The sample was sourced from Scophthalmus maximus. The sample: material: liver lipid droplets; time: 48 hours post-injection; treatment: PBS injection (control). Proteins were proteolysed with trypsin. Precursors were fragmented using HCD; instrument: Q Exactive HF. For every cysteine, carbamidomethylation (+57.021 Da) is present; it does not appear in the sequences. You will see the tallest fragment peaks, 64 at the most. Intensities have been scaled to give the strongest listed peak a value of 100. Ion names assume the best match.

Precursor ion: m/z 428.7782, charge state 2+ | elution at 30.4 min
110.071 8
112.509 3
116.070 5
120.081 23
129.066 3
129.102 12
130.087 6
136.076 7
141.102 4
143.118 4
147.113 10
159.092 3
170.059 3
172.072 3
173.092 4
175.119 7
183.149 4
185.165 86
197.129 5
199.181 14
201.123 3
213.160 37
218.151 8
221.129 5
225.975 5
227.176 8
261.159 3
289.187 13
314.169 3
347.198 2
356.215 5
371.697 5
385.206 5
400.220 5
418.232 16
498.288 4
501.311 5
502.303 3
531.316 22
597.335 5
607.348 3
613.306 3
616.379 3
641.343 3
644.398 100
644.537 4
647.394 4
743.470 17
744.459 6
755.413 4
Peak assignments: y1 +K = 147.113; y2 +A = 218.151; y3 +A = 289.187; y4 +E = 418.232; y5 +I = 531.316; y6 +L = 644.398; y7 +V = 743.470; b2 +LV = 213.160; y1-H2O = 129.102; y1-NH3 = 130.087; y2-NH3 = 201.123; y4-H2O = 400.220; a2 = 185.165; internal LI-CO = 199.181; internal LI = 227.176; internal IEA = 314.169; internal IEAA = 385.206
Matches:
#1 LVLIEAAK (confident)
Modifications: none | Elemental formula: C40H73N9O11 | Share of listed intensity explained: 70% | Order not shown by the fragments: none